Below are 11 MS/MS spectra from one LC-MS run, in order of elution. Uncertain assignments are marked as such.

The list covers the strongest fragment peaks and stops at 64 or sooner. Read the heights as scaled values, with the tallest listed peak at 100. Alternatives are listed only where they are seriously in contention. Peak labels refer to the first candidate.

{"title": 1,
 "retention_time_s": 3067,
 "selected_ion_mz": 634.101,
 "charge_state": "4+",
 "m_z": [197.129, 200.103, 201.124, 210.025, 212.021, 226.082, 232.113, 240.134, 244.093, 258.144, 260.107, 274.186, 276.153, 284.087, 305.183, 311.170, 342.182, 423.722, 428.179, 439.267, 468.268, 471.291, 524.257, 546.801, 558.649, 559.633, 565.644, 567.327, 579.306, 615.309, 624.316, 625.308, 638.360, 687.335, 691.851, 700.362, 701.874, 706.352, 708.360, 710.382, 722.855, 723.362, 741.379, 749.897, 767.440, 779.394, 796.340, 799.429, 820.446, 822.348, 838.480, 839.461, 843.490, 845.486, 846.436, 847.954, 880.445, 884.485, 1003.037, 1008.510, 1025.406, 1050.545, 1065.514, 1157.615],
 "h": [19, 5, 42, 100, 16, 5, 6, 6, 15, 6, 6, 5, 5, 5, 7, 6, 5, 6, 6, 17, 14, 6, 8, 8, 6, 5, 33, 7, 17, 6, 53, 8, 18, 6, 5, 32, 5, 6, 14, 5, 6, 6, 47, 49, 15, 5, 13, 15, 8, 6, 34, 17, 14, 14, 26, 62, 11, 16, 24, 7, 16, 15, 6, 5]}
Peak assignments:
276.153  y(2) +EK
884.485  y(7)
1157.615  y(10) +SSV
579.306  y(10) 2+
700.362  y(12) 2+ +NQ
749.897  y(13) 2+ +V
799.429  y(14) 2+ +V
847.954  y(15) 2+ +P
565.644  y(15) 3+
1003.037  y(19) 2+
201.124  b(2) +SL
767.440  b(8)
838.480  b(9) +A
468.268  b(10) 2+ +P
567.327  b(12) 2+ +VV
258.144  y(2)-H2O
691.851  y(12)-NH3 2+
741.379  y(13)-NH3 2+
197.129  internal-PV
200.103  internal-AQ
240.134  internal-PAA
311.170  internal-PAAA
Match: SLAQKPAAAPVVNQSSVHLKTEEK isolated at M+1
Confidence: strong, 90%
Molecular formula: C110H186N32O36
Monoisotopic mass: 2531.3708 Da
Share of listed intensity explained: 47%
Taxon: Nematostella vectensis
Stretches of unproven order: S1-L2, A3-K5, P6-A8, N13-Q14, S15-V17, H18-E22, E23-K24

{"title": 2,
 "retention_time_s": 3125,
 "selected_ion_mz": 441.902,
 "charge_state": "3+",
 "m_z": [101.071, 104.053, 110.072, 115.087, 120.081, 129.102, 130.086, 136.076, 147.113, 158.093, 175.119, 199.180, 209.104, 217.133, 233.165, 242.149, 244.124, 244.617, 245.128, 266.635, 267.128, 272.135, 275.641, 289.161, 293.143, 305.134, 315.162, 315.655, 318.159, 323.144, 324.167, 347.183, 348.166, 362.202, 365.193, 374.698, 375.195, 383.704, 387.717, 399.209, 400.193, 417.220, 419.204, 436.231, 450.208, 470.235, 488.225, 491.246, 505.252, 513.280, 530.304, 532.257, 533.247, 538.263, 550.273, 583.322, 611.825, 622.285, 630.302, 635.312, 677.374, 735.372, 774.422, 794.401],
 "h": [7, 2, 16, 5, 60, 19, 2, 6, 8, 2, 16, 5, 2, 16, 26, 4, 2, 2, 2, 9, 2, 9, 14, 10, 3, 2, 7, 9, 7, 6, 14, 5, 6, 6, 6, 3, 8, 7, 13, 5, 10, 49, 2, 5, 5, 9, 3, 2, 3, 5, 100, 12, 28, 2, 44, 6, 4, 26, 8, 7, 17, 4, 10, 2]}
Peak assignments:
175.119  y(1) +R
289.161  y(2) +N
417.220  y(3) +Q
530.304  y(4) +L
677.374  y(5) +F
774.422  y(6) +P
387.717  y(6) 2+
365.193  b(3) +QVH
436.231  b(4) +A
550.273  b(5) +N
275.641  b(5) 2+
324.167  b(6) 2+ +P
794.401  b(7) +F
158.093  y(1)-NH3
272.135  y(2)-NH3
399.209  y(3)-H2O
400.193  y(3)-NH3
513.280  y(4)-NH3
347.183  b(3)-H2O
348.166  b(3)-NH3
419.204  b(4)-NH3
532.257  b(5)-H2O
533.247  b(5)-NH3
266.635  b(5)-H2O 2+
267.128  b(5)-NH3 2+
630.302  b(6)-NH3
315.162  b(6)-H2O 2+
315.655  b(6)-NH3 2+
101.071  a(1)
209.104  internal-HA
217.133  internal-PF-CO
242.149  internal-LQ
245.128  internal-PF
323.144  internal-HAN
110.072  Imm-H
120.081  Imm-F
Match: QVHANPFLQNR
Confidence: very strong, 99%
Molecular formula: C58H90N20O16
Monoisotopic mass: 1322.6844 Da
Share of listed intensity explained: 74%
Taxon: Nematostella vectensis
Stretches of unproven order: Q1-H3

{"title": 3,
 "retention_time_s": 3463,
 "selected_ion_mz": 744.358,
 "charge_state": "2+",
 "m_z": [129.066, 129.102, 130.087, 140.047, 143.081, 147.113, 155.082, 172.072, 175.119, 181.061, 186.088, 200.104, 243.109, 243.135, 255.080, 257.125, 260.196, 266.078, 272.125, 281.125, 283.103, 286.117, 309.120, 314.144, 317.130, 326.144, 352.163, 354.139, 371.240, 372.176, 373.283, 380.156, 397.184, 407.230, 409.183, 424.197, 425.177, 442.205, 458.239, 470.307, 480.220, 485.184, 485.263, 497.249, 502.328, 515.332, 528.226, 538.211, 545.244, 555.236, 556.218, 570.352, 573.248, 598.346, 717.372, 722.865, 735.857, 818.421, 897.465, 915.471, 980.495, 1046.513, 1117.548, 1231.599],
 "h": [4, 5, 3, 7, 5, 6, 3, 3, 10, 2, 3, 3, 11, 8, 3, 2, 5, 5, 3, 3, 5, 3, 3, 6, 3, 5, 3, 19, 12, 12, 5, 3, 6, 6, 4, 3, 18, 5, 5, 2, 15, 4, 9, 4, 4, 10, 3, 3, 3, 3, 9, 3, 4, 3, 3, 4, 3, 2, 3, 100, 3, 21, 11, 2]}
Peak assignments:
175.119  y(1) +R
371.240  y(3) +PV
470.307  y(4) +V
717.372  y(6) +SC[+57.0215]
818.421  y(7) +T
915.471  y(8) +P
458.239  y(8) 2+
1046.513  y(9) +M
1117.548  y(10) +A
1231.599  y(11) +N
129.066  b(2) +GA
200.104  b(3) +A
257.125  b(4) +G
442.205  b(6) +NA
573.248  b(7) +M
897.465  y(8)-H2O
354.139  b(5)-NH3
424.197  b(6)-H2O
425.177  b(6)-NH3
555.236  b(7)-H2O
556.218  b(7)-NH3
143.081  internal-AA
172.072  internal-GN
186.088  internal-NA
243.109  internal-AGN
314.144  internal-AAGN
317.130  internal-NAM
545.244  internal-PTSC[+57.0215]V
Match: GAAGNAMPTSC[+57.0215]VPVR
Confidence: very strong, 99%
Molecular formula: C60H102N20O20S2
Monoisotopic mass: 1486.7021 Da
Share of listed intensity explained: 61%
Stretches of unproven order: G1-A2, S10-C11, P13-V14

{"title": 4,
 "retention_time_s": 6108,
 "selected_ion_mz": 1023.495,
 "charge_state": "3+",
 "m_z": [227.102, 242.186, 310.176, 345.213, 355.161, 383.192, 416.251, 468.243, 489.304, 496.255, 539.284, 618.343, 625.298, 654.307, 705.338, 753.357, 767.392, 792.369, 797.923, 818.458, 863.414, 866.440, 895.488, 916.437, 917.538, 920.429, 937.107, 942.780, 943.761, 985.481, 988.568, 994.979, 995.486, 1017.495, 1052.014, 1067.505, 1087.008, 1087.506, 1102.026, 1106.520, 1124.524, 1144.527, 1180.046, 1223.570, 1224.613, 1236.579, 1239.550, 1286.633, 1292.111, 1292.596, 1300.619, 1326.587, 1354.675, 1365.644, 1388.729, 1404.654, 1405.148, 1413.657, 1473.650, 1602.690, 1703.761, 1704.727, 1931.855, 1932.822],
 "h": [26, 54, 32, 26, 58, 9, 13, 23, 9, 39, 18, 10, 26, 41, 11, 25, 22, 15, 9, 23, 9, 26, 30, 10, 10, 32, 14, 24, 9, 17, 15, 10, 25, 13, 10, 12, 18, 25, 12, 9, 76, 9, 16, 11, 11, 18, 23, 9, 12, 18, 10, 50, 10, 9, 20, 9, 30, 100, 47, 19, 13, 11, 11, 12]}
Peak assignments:
310.176  y(2) +YK
496.255  y(3) +W
625.298  y(4) +E
753.357  y(5) +Q
866.440  y(6) +L
995.486  y(7) +E
1124.524  y(8) +E
1239.550  y(9) +D
1326.587  y(10) +S
1473.650  y(11) +F
1602.690  y(12) +E
1703.761  y(13) +T
1087.008  y(17) 2+
1144.527  y(18) 2+ +D
1180.046  y(19) 2+ +A
1236.579  y(20) 2+ +L
1300.619  y(21) 2+ +Q
1413.657  y(23) 2+ +PE
942.780  y(23) 3+
242.186  b(2) +LK
895.488  b(8)
797.923  b(14) 2+
1286.633  b(22) 2+
1106.520  y(8)-H2O
1292.111  y(21)-NH3 2+
1404.654  y(23)-H2O 2+
1405.148  y(23)-NH3 2+
1017.495  p-NH3 3+
227.102  internal-PE
355.161  internal-PEQ
468.243  internal-PEQL
539.284  internal-PEQLA
654.307  internal-PEQLAD
1087.506  y(17) 2+ iso1
Match: LKPEQLADLKNNTEFSDEELQEWYK isolated at M+1
Confidence: strong, 90%
Molecular formula: C137H207N33O47
Monoisotopic mass: 3066.4822 Da
Share of listed intensity explained: 70%
Taxon: Nematostella vectensis
Stretches of unproven order: L1-K2, P3-E4, L9-N12, Y24-K25

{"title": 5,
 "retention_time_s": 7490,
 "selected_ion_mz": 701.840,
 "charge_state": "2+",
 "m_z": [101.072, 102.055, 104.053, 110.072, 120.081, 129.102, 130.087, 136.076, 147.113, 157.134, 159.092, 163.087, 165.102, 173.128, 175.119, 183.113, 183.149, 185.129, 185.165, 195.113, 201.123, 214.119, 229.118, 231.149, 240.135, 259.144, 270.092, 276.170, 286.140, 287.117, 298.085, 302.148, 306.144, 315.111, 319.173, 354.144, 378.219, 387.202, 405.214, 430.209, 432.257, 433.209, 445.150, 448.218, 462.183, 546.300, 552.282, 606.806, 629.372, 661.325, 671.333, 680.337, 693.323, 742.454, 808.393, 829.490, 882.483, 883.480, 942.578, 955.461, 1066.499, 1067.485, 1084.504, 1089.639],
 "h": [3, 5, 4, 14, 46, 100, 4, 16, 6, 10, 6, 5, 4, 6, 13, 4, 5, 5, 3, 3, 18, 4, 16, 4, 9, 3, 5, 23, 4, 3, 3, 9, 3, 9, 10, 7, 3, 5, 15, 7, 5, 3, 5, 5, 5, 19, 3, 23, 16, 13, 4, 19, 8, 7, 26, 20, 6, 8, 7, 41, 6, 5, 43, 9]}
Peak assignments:
175.119  y(1) +R
432.257  y(4) +LSG
546.300  y(5) +N
661.325  y(6) +D
808.393  y(7) +F
955.461  y(8) +F
606.806  y(10) 2+ +KE
319.173  b(2) +[+43.0058]-FK
448.218  b(3) +E
1084.504  b(8)
302.148  b(2)-NH3
430.209  b(3)-H2O
1066.499  b(8)-H2O
1067.485  b(8)-NH3
163.087  a(1)
693.323  p-NH3 2+
387.202  internal-KEF-H2O
405.214  internal-KEF
552.282  internal-KEFF
102.055  Imm-E
120.081  Imm-F
Match: [+43.0058]-FKEFFDNLSGR
Confidence: strong, 85%
Molecular formula: C64H91N17O19
Monoisotopic mass: 1401.6677 Da
Share of listed intensity explained: 43%
Taxon: Nematostella vectensis
Stretches of unproven order: S9-G10

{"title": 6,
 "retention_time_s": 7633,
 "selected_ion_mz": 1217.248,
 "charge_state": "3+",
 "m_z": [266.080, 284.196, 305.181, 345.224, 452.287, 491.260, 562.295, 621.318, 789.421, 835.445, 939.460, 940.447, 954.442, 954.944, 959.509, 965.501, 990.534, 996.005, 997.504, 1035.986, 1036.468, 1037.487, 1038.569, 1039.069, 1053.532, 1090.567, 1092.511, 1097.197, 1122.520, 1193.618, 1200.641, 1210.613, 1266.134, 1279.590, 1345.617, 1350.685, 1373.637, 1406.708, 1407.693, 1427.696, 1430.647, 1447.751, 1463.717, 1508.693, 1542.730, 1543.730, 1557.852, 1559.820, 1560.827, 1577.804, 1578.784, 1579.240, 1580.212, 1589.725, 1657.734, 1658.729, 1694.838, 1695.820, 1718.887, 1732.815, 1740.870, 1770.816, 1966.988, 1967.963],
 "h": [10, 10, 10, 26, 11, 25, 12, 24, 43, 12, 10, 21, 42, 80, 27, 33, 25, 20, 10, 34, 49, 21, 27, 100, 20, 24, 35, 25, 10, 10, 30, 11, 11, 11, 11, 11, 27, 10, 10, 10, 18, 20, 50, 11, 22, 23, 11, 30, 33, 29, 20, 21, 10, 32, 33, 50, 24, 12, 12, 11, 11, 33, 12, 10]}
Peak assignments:
305.181  y(3) +ASK
491.260  y(4) +W
562.295  y(5) +A
789.421  y(8) +GGL
1090.567  y(11) +MGI
1406.708  y(14) +GC[+57.0215]V
1463.717  y(15) +G
284.196  b(3) +AIV
1037.487  b(10)
1427.696  b(13) +RYA
1542.730  b(14) +D
1657.734  b(15) +D
1770.816  b(16) +I
954.442  b(17) 2+ +H
1035.986  b(18) 2+ +Y
1092.511  b(19) 2+ +I
1580.212  y(29)-H2O 2+
452.287  b(5)-H2O
954.944  b(17) 2+ iso1
1543.730  b(14) iso1
1658.729  b(15) iso1
Match: AIVSVYSSDDRYADDIHYIGGC[+57.0215]VMGIGGLAWASK isolated at M+3
Confidence: strong, 90%
Molecular formula: C161H244N42O51S2
Monoisotopic mass: 3645.7232 Da
Share of listed intensity explained: 40%
Taxon: Nematostella vectensis
Stretches of unproven order: A1-V3, S4-D10, R11-A13, G21-V23, M24-I26, G27-L29, A32-K34

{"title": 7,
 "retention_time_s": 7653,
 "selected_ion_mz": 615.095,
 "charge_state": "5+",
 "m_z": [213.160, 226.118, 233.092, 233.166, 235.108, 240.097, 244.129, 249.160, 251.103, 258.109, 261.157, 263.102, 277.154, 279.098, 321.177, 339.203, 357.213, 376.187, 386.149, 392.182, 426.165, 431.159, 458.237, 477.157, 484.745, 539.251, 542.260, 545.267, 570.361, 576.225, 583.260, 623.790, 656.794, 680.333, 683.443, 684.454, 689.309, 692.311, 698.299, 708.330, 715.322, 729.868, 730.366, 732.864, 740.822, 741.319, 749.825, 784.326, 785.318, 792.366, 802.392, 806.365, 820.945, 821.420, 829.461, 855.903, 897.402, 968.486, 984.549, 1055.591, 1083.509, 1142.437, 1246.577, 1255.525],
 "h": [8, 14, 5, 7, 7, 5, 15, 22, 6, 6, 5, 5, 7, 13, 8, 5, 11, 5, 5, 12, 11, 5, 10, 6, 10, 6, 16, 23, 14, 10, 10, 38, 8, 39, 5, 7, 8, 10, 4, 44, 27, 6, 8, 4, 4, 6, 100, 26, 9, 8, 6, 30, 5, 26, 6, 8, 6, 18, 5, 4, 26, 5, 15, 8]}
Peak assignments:
321.177  y(3) +SSK
458.237  y(4) +H
545.267  y(5) +S
708.330  y(6) +Y
821.420  y(7) +L
968.486  y(8) +F
484.745  y(8) 2+
1083.509  y(9) +D
542.260  y(9) 2+
1246.577  y(10) +Y
623.790  y(10) 2+
680.333  y(11) 2+ +I
729.868  y(12) 2+ +V
244.129  b(2) +DK
357.213  b(3) +I
715.322  b(6) +END
583.260  b(10) 2+
656.794  b(11) 2+ +F
692.311  b(12) 2+ +A
749.825  b(13) 2+ +D
806.365  b(14) 2+ +L
855.903  b(15) 2+ +V
226.118  b(2)-H2O
339.203  b(3)-H2O
698.299  b(6)-NH3
740.822  b(13)-H2O 2+
741.319  b(13)-NH3 2+
213.160  internal-LV
233.092  internal-YS-H2O
233.166  internal-FL-CO
235.108  internal-DF-CO
249.160  internal-IY-CO
251.103  internal-YS
261.157  internal-FL
263.102  internal-DF
277.154  internal-IY
279.098  internal-YD
376.187  internal-DFL
392.182  internal-IYD
426.165  internal-YDF
539.251  internal-IYDF
730.366  y(12) 2+ iso1
Match: DKIENDPHDTFADLVIYDFLYSHSSK isolated at M+2
Confidence: very strong, 99%
Molecular formula: C139H201N33O46
Monoisotopic mass: 3068.4403 Da
Share of listed intensity explained: 80%
Taxon: Nematostella vectensis
Stretches of unproven order: D1-K2, E4-D6, P7-T10, S24-K26

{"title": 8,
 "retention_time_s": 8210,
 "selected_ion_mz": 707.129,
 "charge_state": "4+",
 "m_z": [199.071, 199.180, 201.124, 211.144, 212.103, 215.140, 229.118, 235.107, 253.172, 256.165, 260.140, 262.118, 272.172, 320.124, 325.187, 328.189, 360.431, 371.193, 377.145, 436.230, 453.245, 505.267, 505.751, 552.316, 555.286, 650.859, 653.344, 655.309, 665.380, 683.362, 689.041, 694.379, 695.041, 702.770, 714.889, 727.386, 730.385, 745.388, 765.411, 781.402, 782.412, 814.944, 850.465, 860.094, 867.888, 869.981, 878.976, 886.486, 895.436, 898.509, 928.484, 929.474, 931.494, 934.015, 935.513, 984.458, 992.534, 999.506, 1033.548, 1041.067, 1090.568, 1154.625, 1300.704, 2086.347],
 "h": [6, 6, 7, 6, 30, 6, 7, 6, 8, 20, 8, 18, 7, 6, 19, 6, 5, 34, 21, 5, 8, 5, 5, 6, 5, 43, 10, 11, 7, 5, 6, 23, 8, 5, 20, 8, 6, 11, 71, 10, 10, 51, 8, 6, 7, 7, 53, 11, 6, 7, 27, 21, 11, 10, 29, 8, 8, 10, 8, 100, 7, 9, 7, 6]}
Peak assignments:
272.172  y(2) +PR
1090.568  y(9)
1300.704  y(11) +PI
650.859  y(11) 2+
714.889  y(12) 2+ +Q
765.411  y(13) 2+ +T
814.944  y(14) 2+ +V
878.976  y(15) 2+ +Q
935.513  y(16) 2+ +L
992.534  y(17) 2+ +N
1041.067  y(18) 2+ +P
694.379  y(18) 3+
1154.625  y(21) 2+ +GGI
256.165  b(2) +[+43.0058]-VL
371.193  b(3) +D
745.388  b(7)
201.124  internal-VT
211.144  internal-IP
212.103  internal-PN
215.140  internal-IT
229.118  internal-LD
262.118  internal-NF
320.124  internal-DFG
325.187  internal-IPN
377.145  internal-DFGG
453.245  internal-PNLQ
552.316  internal-PNLQV
Match: [+43.0058]-VLDFGGIPNLQVTQPITATQNFRPR
Confidence: weak, 60%

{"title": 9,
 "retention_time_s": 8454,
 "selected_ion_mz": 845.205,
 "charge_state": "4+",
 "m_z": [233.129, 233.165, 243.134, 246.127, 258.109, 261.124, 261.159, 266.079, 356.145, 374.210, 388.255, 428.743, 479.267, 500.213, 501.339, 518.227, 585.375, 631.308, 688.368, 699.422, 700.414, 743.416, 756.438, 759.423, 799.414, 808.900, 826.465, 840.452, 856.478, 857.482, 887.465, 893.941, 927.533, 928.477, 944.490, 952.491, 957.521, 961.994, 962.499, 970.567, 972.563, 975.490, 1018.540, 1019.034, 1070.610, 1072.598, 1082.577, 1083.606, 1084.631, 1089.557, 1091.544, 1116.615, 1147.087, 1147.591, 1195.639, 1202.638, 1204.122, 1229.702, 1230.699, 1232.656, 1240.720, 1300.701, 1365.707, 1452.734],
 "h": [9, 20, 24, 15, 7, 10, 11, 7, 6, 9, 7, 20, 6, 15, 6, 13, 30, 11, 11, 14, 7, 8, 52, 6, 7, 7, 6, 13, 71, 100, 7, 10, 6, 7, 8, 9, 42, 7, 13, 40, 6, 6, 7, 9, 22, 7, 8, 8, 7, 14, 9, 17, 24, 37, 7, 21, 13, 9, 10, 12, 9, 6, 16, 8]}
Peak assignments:
585.375  y(5)
756.438  y(7) +GN
857.482  y(8) +T
970.567  y(9) +I
261.159  b(2) +LF
1089.557  b(9)
1202.638  b(10) +I
1365.707  b(11) +Y
1452.734  b(12) +S
840.452  b(14) 2+ +KV
961.994  b(16) 2+ +DQ
1018.540  b(17) 2+ +L
1204.122  b(20) 2+ +Q[+0.9840]EI
233.165  a(2)
243.134  internal-EI
962.499  b(16) 2+ iso1
1019.034  b(17) 2+ iso1
Match: LFETALREEIYSKVDQLQ[+0.9840]EIITGNPTVIR isolated at M+1
Confidence: weak, 50%
Not ruled out: LFETALREEIYSKVDQ[+0.9840]LQEIITGNPTVIR isolated at M+1 - very weak, 20%; LFETALREEIYSKVDQLQEIITGNPTVIR isolated at M+2 - very weak, 20%
Taxon: Nematostella vectensis

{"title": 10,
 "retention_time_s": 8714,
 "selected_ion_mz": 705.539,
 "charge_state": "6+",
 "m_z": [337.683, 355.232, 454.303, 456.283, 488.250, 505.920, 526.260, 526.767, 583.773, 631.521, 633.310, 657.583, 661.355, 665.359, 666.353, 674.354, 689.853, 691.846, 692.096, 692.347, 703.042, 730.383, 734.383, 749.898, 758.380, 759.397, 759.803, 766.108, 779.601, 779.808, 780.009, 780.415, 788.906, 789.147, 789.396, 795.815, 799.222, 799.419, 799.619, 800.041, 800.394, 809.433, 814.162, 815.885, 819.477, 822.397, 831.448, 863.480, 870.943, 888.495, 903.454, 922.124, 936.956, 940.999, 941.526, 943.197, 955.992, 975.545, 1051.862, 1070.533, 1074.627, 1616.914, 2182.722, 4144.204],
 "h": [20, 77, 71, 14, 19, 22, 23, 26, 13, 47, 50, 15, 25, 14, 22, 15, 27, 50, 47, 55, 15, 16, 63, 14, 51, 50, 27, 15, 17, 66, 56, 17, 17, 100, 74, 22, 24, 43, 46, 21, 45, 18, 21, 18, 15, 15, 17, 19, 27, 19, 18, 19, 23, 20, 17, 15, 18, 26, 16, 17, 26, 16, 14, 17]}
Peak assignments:
674.354  y(5)
337.683  y(5) 2+
789.396  y(6) +D
526.260  y(8) 2+ +VY
583.773  y(9) 2+ +D
633.310  y(10) 2+ +V
689.853  y(11) 2+ +L
758.380  y(12) 2+ +H
505.920  y(12) 3+
815.885  y(13) 2+ +D
936.956  y(15) 2+ +EI
922.124  y(24) 3+
975.545  b(9)
1074.627  b(10) +V
488.250  b(5)-H2O
456.283  internal-KDLV
526.767  y(8) 2+ iso1
Match: SFVTAIKDLVFAGIHTKPSQAAAEIDHLVDVYDDIRDR isolated at M+2
Confidence: strong, 90%
Molecular formula: C189H297N51O59
Monoisotopic mass: 4225.1808 Da
Share of listed intensity explained: 25%
Taxon: Nematostella vectensis
Stretches of unproven order: S1-L9, F11-I14, H15-A23, E24-I25, V31-Y32, D34-R38

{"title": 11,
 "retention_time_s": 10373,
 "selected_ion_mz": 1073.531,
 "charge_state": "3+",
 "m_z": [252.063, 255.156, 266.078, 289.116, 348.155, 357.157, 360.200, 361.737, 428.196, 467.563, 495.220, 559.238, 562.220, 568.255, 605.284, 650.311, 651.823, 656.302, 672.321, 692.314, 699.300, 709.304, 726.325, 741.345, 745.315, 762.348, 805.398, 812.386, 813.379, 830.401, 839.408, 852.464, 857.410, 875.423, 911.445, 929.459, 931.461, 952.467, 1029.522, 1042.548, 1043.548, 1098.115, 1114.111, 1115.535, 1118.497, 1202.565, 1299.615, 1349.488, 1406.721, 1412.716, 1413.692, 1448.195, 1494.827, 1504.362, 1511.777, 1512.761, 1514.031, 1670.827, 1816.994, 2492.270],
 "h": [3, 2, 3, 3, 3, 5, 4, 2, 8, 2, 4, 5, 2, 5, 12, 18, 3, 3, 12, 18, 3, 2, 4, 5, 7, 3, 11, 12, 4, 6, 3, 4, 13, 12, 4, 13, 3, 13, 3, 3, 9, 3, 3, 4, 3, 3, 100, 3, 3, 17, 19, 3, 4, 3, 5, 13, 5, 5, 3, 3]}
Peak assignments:
360.200  y(3) +GQR
605.284  y(6) +GGM
692.314  y(7) +S
805.398  y(8) +I
952.467  y(9) +F
1115.535  y(10) +Y
1202.565  y(11) +S
1299.615  y(12) +P
650.311  y(12) 2+
1412.716  y(13) +I
1511.777  y(14) +V
289.116  b(3) +SNS
562.220  b(5) +SW
762.348  b(7) +SL
875.423  b(8) +L
745.315  b(7)-NH3
857.410  b(8)-H2O
348.155  internal-PSY
357.157  internal-PMQ
428.196  internal-PMQA
559.238  internal-PMQAM
672.321  internal-PMQAML
Match: SNSSWSLLPMQAMLSAVIPSYFISGGMGQR isolated at M+3
Confidence: strong, 90%
Molecular formula: C142H223N37O42S3
Monoisotopic mass: 3214.5613 Da
Share of listed intensity explained: 61%
Stretches of unproven order: S1-S3, S4-W5, S6-L7, P9-A16, G25-M27, G28-R30

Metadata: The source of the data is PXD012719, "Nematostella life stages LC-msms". Sample: Nematostella vectensis. Proteins were cut into peptides with trypsin. The peptide ions were fragmented by HCD; the mass spectrometer was Q Exactive.